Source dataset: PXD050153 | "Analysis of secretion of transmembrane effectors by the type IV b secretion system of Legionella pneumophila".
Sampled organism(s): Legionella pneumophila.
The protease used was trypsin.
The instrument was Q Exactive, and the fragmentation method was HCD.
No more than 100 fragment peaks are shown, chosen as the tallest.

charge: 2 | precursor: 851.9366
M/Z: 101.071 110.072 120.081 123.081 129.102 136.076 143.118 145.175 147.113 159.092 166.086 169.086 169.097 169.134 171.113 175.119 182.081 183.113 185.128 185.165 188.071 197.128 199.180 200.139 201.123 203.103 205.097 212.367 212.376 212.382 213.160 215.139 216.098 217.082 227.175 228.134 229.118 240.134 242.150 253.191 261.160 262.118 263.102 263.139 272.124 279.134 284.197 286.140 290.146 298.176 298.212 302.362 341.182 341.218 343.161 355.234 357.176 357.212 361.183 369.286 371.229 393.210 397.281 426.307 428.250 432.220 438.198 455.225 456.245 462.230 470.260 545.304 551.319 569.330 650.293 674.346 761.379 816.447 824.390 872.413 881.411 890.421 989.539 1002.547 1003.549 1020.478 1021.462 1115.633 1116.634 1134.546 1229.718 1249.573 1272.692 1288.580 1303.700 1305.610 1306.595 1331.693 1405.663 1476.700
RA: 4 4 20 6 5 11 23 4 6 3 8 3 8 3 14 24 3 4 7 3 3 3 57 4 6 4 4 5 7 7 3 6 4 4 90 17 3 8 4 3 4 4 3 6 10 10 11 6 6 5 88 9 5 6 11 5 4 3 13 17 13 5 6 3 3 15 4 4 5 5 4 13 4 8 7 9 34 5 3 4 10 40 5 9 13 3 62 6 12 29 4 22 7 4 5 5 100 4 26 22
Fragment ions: 175.119 -> y1 +R, 290.146 -> y2 +D, 361.183 -> y3 +A, 432.220 -> y4 +A, 545.304 -> y5 +L, 674.346 -> y6 +Q(deam), 761.379 -> y7 +S, 890.421 -> y8 +E, 1021.462 -> y9 +M, 1134.546 -> y10 +L, 1249.573 -> y11 +D, 1306.595 -> y12 +G, 1405.663 -> y13 +V, 1476.700 -> y14 +A, 227.175 -> b2 +LL, 298.212 -> b3 +A, 397.281 -> b4 +V, 569.330 -> b6 +GD, 872.413 -> y8-H2O, 1288.580 -> y12-H2O, 551.319 -> b6-H2O, 199.180 -> a2, 369.286 -> a4, 143.118 -> AV-CO internal, 171.113 -> AV internal, 185.128 -> LA internal, 201.123 -> DL-CO internal, 217.082 -> ES internal, 228.134 -> AVG internal, 229.118 -> DL internal, 272.124 -> VGD internal, 284.197 -> LAV internal, 286.140 -> GDL internal, 341.218 -> LAVG internal, 343.161 -> AVGD internal
Peptide matches:
1. LLAVGDLMESQ(deam)LAADR - 99%
Elemental formula: C72H123N19O26S; Intensity explained: 69%; Backbone bonds with an ion: 14 of 15; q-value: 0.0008; Protein match: NADH-quinone oxidoreductase subunit I (nuoI, Q5ZRU6); Species: Legionella pneumophila; Precursor neutral mass: 1701.859 Da; Order not shown by the fragments: none